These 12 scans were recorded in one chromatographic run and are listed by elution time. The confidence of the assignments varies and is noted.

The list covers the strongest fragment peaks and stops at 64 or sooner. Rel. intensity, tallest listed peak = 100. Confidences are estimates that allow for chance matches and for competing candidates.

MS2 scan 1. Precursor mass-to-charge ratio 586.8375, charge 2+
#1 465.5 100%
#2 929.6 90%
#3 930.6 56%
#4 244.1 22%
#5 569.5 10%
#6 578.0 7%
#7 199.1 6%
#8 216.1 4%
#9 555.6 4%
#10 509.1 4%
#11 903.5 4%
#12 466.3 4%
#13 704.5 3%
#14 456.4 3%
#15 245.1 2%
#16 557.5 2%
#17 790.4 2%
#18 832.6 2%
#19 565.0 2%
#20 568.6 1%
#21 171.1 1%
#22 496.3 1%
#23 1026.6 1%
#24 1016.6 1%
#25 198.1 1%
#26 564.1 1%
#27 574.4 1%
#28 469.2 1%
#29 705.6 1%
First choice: (+57.02)-VSPGAFTPLVK
Certainty: 85%
Other possibilities: none in contention
Formula: C55H89N13O15 | Mass error: +0.3 ppm | Stretches of unproven order: P3-A5, F6-T7, P8-V10
Ions assigned: 456.4: y4; 704.5: y6; 929.6: y9; 465.5: y9++; 509.1: y10++; 244.1: b2; 1026.6: b10; 216.1: a2; 578.0: parent-H2O++; 705.6: y6 iso1; 930.6: y9 iso1

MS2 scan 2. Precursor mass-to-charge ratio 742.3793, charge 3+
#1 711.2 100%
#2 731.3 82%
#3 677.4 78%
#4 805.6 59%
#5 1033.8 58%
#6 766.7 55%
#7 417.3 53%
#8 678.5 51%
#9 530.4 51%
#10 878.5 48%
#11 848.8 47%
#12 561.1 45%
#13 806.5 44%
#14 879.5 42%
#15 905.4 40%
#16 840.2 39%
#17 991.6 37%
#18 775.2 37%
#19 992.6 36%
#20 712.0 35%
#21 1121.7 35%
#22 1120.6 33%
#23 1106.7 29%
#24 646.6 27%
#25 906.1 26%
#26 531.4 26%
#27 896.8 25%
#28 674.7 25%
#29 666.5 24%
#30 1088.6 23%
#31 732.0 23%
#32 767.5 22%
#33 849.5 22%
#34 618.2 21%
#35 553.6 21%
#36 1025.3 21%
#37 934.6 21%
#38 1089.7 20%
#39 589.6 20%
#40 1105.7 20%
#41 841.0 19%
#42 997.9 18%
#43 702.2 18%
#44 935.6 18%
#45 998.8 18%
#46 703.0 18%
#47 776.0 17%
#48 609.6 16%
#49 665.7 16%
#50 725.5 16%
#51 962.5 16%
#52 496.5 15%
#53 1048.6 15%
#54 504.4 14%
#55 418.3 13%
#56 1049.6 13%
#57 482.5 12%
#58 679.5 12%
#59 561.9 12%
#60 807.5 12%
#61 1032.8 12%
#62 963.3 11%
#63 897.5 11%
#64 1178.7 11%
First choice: unidentified

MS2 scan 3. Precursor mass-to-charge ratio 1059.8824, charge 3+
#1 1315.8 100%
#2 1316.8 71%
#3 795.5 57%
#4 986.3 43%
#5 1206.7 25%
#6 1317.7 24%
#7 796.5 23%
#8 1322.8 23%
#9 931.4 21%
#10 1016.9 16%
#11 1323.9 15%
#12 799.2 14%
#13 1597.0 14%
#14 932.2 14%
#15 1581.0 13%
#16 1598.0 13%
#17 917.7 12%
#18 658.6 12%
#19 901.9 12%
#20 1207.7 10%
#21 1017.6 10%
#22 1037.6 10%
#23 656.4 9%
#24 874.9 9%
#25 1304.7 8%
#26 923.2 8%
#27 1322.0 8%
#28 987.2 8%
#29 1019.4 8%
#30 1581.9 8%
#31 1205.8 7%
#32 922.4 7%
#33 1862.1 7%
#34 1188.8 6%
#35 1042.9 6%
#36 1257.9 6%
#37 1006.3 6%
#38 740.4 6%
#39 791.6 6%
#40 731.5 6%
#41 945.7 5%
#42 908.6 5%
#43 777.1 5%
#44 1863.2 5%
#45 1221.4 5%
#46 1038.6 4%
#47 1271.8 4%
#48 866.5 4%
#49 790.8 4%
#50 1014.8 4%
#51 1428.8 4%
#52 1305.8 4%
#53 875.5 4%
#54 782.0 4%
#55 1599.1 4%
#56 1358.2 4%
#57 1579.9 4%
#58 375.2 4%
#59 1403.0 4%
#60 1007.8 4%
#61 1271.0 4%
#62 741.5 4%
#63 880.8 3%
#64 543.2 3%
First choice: VN(+0.98)SAYQDKVSLPNYPAIPSDATLEVQSLR isolated at M+1
Certainty: 50%
Other possibilities: VNSAYQ(+0.98)DKVSLPNYPAIPSDATLEVQSLR isolated at M+1 - 35%
Ions assigned for the leading candidate: 731.5: y6; 945.7: y8; 1016.9: y9; 1315.8: y12; 658.6: y12++; 1428.8: y13; 1597.0: y15; 799.2: y15++; 880.8: y16++; 986.3: y18++; 1042.9: y19++; 1403.0: y25++; 1206.7: b11; 1581.0: b14; 874.9: b16++; 1862.1: b17; 931.4: b17++; 1188.8: b11-H2O; 782.0: b14-H2O++; 1014.8: b19-H2O++; 1207.7: b11 iso1; 1316.8: y12 iso1; 1581.9: b14 iso1; 1598.0: y15 iso1; 1863.2: b17 iso1

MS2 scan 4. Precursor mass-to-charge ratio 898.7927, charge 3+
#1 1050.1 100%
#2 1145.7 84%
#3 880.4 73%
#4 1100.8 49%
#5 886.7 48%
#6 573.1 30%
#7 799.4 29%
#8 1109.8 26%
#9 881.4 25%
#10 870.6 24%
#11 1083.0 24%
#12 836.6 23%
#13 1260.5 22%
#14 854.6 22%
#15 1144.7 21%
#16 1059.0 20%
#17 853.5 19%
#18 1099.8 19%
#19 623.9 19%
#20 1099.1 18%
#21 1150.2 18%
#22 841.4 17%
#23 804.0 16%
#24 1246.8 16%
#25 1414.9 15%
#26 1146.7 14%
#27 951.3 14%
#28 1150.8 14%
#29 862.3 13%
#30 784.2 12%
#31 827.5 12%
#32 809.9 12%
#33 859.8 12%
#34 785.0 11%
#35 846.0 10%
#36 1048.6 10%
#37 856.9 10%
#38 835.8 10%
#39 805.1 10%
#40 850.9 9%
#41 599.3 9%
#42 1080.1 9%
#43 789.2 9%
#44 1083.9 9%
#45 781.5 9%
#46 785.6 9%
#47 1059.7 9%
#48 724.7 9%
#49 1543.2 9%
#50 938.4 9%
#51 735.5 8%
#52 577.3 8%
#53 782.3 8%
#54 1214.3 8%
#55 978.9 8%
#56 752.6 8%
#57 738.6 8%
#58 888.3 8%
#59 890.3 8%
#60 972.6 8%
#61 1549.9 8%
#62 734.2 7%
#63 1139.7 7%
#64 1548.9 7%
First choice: FTQVTPTSLSAQWTPPN(+0.98)VQLTGYR isolated at M+1
Certainty: 85%
Other possibilities: none in contention
Formula: C122H185N31O38 | Stretches of unproven order: F1-V4, P6-W13, P16-N17, V18-L20, T21-Y23
Ions assigned: 836.6: y7; 1048.6: y9; 1145.7: y10; 1246.8: y11; 623.9: y11++; 1059.0: y19++; 1109.8: y20++; 577.3: b5; 724.7: b13++; 1548.9: b14; 1099.8: b20++; 1260.5: b23++; 1050.1: y19-H2O++; 1100.8: y20-H2O++; 1150.2: b21++ or y21-H2O++; 1146.7: y10 iso1; 1549.9: b14 iso1

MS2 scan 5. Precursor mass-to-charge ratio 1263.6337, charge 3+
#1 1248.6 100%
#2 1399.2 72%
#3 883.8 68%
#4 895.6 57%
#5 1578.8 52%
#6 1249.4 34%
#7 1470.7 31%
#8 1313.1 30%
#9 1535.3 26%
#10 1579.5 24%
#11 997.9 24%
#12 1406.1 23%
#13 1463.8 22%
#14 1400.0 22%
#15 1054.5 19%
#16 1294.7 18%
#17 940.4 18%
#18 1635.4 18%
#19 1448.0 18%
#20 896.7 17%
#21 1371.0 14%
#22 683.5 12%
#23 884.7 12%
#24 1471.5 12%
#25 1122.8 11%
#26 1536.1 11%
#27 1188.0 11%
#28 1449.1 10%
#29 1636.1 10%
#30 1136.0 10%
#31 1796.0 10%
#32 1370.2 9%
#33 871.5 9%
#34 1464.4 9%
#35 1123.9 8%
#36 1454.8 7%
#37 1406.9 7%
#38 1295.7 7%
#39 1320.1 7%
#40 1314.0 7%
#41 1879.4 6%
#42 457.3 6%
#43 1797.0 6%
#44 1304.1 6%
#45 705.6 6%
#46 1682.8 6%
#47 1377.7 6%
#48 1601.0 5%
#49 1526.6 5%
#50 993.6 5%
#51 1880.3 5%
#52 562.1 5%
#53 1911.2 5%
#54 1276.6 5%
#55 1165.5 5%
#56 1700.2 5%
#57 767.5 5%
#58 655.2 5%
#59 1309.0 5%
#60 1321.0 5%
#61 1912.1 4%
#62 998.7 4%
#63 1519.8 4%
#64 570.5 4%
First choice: unassigned

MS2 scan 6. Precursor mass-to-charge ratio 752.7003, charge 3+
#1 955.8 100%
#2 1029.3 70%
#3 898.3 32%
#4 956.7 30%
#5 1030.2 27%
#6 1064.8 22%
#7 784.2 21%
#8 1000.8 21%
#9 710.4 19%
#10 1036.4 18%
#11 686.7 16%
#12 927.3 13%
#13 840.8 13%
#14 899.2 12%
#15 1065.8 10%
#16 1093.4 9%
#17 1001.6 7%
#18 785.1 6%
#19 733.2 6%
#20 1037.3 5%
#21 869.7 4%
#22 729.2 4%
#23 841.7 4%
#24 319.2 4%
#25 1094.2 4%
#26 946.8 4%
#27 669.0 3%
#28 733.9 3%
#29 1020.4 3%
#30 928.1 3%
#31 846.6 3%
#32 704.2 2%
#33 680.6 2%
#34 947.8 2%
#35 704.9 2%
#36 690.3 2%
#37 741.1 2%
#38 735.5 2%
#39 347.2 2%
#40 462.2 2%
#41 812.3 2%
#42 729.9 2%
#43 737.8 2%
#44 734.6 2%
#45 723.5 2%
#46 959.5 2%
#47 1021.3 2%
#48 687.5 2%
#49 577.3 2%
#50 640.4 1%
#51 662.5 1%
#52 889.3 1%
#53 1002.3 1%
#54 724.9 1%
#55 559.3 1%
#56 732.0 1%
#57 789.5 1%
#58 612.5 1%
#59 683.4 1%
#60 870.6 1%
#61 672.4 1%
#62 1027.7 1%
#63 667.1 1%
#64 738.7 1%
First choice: AGAFDDLTELTYLYLDH(+57.02)NK
Certainty: 55%
Other possibilities: AGAFDDLTELTYLYLD(+57.02)HNK - 10%
The peaks do not settle the modification site.
Ions assigned for the leading candidate: 669.0: y10++; 733.2: y11++; 784.2: y12++; 840.8: y13++; 898.3: y14++; 955.8: y15++; 1029.3: y16++; 686.7: y16+++; 1064.8: y17++; 710.4: y17+++; 1093.4: y18++; 729.2: y18+++; 347.2: b4; 690.3: b7; 319.2: a4

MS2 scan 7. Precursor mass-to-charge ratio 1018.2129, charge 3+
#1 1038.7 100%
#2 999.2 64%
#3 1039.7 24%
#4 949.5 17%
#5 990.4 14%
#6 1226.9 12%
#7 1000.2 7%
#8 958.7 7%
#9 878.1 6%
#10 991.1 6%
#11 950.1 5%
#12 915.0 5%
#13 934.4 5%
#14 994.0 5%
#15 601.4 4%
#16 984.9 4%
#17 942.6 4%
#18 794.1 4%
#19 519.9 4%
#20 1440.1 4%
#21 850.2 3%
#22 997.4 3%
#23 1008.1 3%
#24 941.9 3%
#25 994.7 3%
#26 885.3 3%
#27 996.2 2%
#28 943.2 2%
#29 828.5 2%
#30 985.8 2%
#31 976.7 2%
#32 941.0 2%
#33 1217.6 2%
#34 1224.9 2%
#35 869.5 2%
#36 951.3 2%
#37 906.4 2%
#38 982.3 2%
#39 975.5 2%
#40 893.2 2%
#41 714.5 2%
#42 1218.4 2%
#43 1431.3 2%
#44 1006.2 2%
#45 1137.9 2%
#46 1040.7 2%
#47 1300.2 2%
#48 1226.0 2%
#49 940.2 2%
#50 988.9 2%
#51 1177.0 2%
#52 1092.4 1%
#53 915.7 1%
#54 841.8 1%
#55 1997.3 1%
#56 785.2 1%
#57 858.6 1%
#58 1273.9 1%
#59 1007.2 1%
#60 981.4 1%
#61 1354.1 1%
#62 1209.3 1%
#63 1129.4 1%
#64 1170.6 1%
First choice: LNNLTFLYLDH(+57.02)NALESVPLNLPESLR
Certainty: 25%
Other possibilities: (+57.02)-LNNLTFLYLDHNALESVPLNLPESLR - 10%
The peaks do not settle the modification site.
Ions assigned for the leading candidate: 601.4: y5; 828.5: y7; 1038.7: y9; 519.9: y9++; 1224.9: y11; 794.1: b13++; 958.7: b16++; 1008.1: b17++; 1226.9: b21++; 1440.1: b25++; 949.5: b16-H2O++; 999.2: b17-H2O++; 1039.7: y9 iso1; 1226.0: y11 iso1

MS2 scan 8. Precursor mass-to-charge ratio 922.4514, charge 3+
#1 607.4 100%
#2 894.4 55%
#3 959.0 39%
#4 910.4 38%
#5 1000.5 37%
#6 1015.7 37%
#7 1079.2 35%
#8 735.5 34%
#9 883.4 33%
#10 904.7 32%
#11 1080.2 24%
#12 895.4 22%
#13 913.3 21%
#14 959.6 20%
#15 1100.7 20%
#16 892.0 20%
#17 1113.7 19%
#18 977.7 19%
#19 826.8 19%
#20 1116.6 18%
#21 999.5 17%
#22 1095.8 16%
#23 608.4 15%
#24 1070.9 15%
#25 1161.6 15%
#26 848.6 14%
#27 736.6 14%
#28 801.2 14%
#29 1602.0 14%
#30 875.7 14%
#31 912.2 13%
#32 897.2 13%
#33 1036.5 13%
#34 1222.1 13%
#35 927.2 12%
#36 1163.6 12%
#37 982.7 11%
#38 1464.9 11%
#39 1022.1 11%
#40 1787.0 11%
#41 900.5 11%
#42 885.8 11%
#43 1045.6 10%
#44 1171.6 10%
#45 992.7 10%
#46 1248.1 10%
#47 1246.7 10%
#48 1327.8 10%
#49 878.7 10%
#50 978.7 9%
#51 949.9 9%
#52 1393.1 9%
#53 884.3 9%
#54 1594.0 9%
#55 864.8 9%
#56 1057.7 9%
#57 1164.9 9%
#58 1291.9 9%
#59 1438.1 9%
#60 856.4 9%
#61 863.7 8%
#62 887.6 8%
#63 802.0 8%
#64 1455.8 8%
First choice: ASYSGVSLFSNPVQ(+0.98)YWEIQPSTFR isolated at M+1
Certainty: 90%
Other possibilities: none in contention
Formula: C128H182N30O39 | Stretches of unproven order: A1-V6, S7-L8, P12-V13, Q14-Y15, P20-S21, T22-R24
Ions assigned: 607.4: y5; 735.5: y6; 848.6: y7; 977.7: y8; 1163.6: y9; 1455.8: y11; 826.8: y13++; 883.4: y14++; 927.2: y15++; 1000.5: y16++; 1100.7: y18++; 999.5: b10; 1113.7: b11; 1602.0: b15; 894.4: b16++; 959.0: b17++; 1015.7: b18++; 1079.2: b19++; 1171.6: b21++; 1222.1: y21++ or b22++; 608.4: y5 iso1; 736.6: y6 iso1; 978.7: y8 iso1

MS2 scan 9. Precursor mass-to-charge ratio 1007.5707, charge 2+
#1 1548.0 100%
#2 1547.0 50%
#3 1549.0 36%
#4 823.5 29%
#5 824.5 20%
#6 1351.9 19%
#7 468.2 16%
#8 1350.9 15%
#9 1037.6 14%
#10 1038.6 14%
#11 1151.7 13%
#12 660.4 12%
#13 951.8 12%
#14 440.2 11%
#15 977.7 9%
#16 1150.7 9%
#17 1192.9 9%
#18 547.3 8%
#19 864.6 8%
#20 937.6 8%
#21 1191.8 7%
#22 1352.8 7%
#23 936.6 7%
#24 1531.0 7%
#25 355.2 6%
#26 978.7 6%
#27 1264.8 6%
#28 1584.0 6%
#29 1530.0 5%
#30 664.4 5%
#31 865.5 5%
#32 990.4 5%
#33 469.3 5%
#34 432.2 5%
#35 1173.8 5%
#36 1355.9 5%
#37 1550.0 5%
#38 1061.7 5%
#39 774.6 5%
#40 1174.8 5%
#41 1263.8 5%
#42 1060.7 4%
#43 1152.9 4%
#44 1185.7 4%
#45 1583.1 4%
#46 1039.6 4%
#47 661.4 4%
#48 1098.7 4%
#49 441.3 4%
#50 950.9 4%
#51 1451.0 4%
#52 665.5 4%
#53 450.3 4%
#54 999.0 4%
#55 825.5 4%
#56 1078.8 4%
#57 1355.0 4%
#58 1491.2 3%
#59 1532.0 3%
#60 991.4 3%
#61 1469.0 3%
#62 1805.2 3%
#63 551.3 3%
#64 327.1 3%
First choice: no confident match

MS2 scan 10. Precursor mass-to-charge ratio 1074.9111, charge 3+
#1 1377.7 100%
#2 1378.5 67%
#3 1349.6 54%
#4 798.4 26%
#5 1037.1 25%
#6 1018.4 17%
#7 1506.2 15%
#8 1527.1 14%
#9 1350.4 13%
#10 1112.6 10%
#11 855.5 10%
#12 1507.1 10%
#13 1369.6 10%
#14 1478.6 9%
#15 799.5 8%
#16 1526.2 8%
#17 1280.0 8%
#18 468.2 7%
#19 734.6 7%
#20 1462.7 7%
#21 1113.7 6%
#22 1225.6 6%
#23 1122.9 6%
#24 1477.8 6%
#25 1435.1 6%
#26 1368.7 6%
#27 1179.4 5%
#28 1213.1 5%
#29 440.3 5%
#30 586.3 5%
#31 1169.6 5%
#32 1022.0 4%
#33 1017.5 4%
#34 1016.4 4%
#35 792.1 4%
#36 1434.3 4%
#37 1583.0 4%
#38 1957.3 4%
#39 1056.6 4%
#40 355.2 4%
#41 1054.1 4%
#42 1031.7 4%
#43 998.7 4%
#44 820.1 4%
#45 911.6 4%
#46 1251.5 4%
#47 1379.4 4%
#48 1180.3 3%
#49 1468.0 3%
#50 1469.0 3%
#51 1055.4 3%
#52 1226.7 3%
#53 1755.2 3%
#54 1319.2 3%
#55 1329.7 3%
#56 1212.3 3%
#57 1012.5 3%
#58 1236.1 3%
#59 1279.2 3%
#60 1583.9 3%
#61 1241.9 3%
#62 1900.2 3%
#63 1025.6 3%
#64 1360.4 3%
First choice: AVPSEFANGLSPTPVN(+0.98)GGALDLTSSHAEKIIK isolated at M+1
Certainty: 70%
Other possibilities: AVPSEFANGLSPTPVNGGALDLTSSHAEKIIK isolated at M+2 - 10%; AVPSEFAN(+0.98)GLSPTPVNGGALDLTSSHAEKIIK isolated at M+1 - 5%
Either deamidation, or the instrument picked a heavier isotope.
Ions assigned for the leading candidate: 1012.5: y9; 1369.6: y27++; 1434.3: y28++; 1477.8: y29++; 1526.2: y30++; 1368.7: b14; 998.7: b21++; 798.4: b8-H2O; 855.5: b9-H2O; 1056.6: b11-NH3; 799.5: b8-H2O iso1

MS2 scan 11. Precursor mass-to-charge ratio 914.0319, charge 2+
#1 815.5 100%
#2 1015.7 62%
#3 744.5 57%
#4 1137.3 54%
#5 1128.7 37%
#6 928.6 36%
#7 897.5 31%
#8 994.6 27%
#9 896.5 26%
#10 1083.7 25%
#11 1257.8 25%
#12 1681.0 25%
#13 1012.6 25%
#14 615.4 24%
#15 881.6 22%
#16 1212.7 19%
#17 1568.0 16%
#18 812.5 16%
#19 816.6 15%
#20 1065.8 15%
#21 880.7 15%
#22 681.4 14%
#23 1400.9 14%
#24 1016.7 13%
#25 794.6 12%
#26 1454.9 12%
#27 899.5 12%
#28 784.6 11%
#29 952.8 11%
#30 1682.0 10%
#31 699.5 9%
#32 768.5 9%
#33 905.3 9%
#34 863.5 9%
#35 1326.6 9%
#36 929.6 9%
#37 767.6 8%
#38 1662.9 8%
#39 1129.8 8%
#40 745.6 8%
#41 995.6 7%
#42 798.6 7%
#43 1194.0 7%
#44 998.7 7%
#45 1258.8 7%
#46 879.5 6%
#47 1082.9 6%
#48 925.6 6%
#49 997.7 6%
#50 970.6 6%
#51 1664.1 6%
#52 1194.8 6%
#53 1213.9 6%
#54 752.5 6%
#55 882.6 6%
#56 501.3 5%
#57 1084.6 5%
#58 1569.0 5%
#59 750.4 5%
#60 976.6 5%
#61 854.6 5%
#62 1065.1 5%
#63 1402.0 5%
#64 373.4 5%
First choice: LSLLE(+14.02)ELSLAENQLLK
Certainty: 80%
Other possibilities: none in contention
Ions assigned: 373.4: y3; 501.3: y4; 615.4: y5; 744.5: y6; 815.5: y7; 928.6: y8; 1015.7: y9; 1128.7: y10; 1257.8: y11; 1400.9: y12; 699.5: b6; 812.5: b7; 899.5: b8; 1012.6: b9; 1083.7: b10; 1212.7: b11; 1326.6: b12; 1454.9: b13; 1568.0: b14; 1681.0: b15; 798.6: y7-NH3; 997.7: y9-H2O; 998.7: y9-NH3; 681.4: b6-H2O; 794.6: b7-H2O; 881.6: b8-H2O; 994.6: b9-H2O; 1662.9: b15-H2O; 784.6: a7; 905.3: parent-H2O++; 745.6: y6 iso1; 816.6: y7 iso1; 929.6: y8 iso1; 995.6: b9-H2O iso1; 1016.7: y9 iso1; 1084.6: b10 iso1; 1129.8: y10 iso1; 1213.9: b11 iso1; 1258.8: y11 iso1; 1402.0: y12 iso1; 1569.0: b14 iso1; 1682.0: b15 iso1

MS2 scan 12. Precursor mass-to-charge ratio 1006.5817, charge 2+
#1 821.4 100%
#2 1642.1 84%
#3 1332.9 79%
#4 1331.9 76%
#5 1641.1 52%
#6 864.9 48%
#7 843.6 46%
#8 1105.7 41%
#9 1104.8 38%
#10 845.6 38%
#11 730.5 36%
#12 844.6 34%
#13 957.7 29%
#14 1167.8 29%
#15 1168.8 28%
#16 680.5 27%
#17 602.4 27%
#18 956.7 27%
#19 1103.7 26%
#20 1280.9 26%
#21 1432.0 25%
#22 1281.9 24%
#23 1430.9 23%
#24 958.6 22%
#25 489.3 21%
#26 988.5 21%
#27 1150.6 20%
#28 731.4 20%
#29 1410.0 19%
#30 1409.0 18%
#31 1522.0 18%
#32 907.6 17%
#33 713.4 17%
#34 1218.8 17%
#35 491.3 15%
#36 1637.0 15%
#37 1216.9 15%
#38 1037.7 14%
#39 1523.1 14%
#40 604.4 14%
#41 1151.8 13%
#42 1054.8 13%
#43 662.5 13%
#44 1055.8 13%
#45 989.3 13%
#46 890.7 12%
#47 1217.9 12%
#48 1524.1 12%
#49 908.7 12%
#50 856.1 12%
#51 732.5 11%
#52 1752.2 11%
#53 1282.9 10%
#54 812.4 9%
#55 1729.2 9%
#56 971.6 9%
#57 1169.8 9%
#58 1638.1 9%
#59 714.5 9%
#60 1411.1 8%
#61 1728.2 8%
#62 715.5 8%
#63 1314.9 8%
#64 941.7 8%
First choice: GLLSPLVNLFILQLN(+0.98)N(+0.98)NK
Certainty: 55%
Other possibilities: GLLSPLVNLFILQLN(+0.98)NN(+0.98)K - 25%; GLLSPLVNLFILQLNN(+0.98)N(+0.98)K - 5%; GLLSPLVN(+0.98)LFILQ(+0.98)LNNNK - 5%
The peaks do not settle the modification site.
Ions assigned for the leading candidate: 491.3: y4; 604.4: y5; 732.5: y6; 845.6: y7; 958.6: y8; 1105.7: y9; 1218.8: y10; 1332.9: y11; 1432.0: y12; 1642.1: y14; 821.4: y14++; 680.5: b7; 907.6: b9; 1054.8: b10; 1167.8: b11; 1280.9: b12; 1409.0: b13; 1522.0: b14; 1637.0: b15; 1752.2: b16; 662.5: b7-H2O; 890.7: b9-NH3; 1037.7: b10-NH3; 908.7: b9 iso1; 1281.9: b12 iso1; 1410.0: b13 iso1; 1523.1: b14 iso1; 1638.1: b15 iso1

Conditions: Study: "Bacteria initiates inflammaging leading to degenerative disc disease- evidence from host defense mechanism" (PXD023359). The sample was prepared from Homo sapiens. Recorded for this sample: clinical group: normal disc. Enzyme: trypsin. MS instrument: LTQ Orbitrap Velos | fragmentation: CID. Expect fragment mass errors of up to 0.5 m/z.